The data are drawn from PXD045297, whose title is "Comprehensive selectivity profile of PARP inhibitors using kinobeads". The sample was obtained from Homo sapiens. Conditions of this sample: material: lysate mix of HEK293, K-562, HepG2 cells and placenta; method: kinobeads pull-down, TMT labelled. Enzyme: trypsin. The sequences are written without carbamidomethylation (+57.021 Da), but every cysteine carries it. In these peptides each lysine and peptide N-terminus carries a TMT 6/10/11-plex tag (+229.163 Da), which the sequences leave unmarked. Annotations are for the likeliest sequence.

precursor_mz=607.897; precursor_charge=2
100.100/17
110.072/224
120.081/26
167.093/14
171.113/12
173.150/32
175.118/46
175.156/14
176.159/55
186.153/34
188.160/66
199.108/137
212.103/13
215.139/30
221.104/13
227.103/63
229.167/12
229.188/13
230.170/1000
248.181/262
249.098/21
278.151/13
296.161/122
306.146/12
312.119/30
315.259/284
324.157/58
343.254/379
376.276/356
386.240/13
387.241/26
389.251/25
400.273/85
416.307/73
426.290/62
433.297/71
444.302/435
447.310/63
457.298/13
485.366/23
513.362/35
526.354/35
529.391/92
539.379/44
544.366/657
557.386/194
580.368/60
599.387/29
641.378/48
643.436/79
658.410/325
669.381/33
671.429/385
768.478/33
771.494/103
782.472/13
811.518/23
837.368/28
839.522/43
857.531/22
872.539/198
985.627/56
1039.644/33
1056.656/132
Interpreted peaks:
376.276 y1
447.310 y2
544.366 y3
658.410 y4
771.494 y5
872.539 y6
343.254 b1
444.302 b2
557.386 b3
671.429 b4
768.478 b5
839.522 b6
526.354 y3-H2O
641.378 y4-NH3
426.290 b2-H2O
539.379 b3-H2O
315.259 a1
416.307 a2
529.391 a3
643.436 a4
811.518 a6
599.387 precursor-NH3++
212.103 int NP
215.139 int TI
230.170 whole tag
Sequence: LTINPAK
How sure: high, 99%
PTMs: only the fixed ones | Molecular formula: C50[13C]8H101N11[15N]2O14 | Theoretical neutral mass: 1213.7800 Da | Bond coverage: 6 of 6 | Neutral mass: 1213.779 Da | Termini: one end was not made by the enzyme | Residues the ladder does not order: none